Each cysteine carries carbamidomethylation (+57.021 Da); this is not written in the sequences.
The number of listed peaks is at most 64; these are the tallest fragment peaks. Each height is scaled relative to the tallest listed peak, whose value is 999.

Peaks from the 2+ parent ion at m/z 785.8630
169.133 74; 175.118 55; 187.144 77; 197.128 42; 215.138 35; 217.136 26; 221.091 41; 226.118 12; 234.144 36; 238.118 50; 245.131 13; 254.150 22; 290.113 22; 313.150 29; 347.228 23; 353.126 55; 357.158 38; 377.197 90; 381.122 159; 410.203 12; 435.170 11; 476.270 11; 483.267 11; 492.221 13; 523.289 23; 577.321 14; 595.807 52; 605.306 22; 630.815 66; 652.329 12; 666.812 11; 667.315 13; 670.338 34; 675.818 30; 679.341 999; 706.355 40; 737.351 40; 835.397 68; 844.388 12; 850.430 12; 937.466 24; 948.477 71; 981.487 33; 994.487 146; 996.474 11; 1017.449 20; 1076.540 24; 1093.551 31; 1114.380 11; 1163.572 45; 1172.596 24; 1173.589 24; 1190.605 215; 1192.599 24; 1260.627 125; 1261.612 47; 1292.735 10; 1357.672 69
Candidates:
1) YGCPVGSLCTELSK	firm
Modifications: only the fixed ones | Monoisotopic mass: 1569.7167 Da | Precursor error: -3.4 ppm | Intensity explained: 30% | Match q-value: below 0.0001 | Protein: Transcription regulator, TetR family (SPO1902, Q5LS67) | Protein's organism: Ruegeria pomeroyi | Neutral mass: 1569.711 Da | Residues the ladder does not order: Y1-G2, S13-K14
Labelled peaks:
234.144,y2
347.228,y3
476.270,y4
577.321,y5
737.351,y6
850.430,y7
937.466,y8
994.487,y9
1093.551,y10
1190.605,y11
595.807,y11 2+
675.818,y12 2+
221.091,b2
381.122,b3
1172.596,y11-H2O
1173.589,y11-NH3
666.812,y12-H2O 2+
667.315,y12-NH3 2+
353.126,a3
254.150,internal PVG
357.158,internal CPV
Probably mixed in: TLPPSQIETIDMAR/2 at m/z 786.41, with y1 175.118, b2 215.138, y3 377.197, y4 492.221, y5 605.306, y6 706.355, y7 835.397, y8 948.477, y9 1076.540, y10 1163.572, y11 1260.627, y12 1357.672

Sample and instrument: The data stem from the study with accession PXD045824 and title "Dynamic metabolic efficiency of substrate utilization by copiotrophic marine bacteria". Species in the dataset: Alteromonas macleodii and Ruegeria pomeroyi DSS-3. The protein sample was treated with trypsin for digestion. What were the spectra measured on? Orbitrap Fusion.